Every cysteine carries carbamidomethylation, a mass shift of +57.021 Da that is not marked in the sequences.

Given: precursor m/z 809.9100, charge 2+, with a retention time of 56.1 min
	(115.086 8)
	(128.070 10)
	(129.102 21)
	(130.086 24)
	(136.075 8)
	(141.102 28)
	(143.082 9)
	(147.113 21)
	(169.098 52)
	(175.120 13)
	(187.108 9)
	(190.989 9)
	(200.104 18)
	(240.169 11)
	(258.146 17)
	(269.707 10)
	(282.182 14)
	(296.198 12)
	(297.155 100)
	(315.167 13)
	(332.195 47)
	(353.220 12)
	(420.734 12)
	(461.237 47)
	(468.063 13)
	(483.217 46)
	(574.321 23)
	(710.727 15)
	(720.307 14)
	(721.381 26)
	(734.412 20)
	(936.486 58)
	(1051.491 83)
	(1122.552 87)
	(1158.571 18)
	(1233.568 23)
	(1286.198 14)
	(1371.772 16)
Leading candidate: LSPAQADSQFLENAK (0.99)
Elemental formula: C70H111N19O25
Error: +3.5 ppm
Explained intensity: 75%
From protein: Band 4.1-like protein 2 (EPB41L2, O43491)
Neutral mass: 1617.805 Da
Assigned peaks: 129.102 -> y1-H2O | 130.086 -> y1-NH3 | 141.102 -> PA-CO internal | 147.113 -> y1 | 169.098 -> PA internal | 200.104 -> AQ internal | 297.155 -> PAQ internal | 315.167 -> y3-NH3 | 332.195 -> y3 | 461.237 -> y4 | 483.217 -> PAQAD internal | 574.321 -> y5 | 721.381 -> y6 | 936.486 -> y8 | 1051.491 -> y9 | 1122.552 -> y10 | 1158.571 -> b11 | 1233.568 -> y11-NH3

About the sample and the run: The origin of the sample is Homo sapiens. Fragmentation by HCD.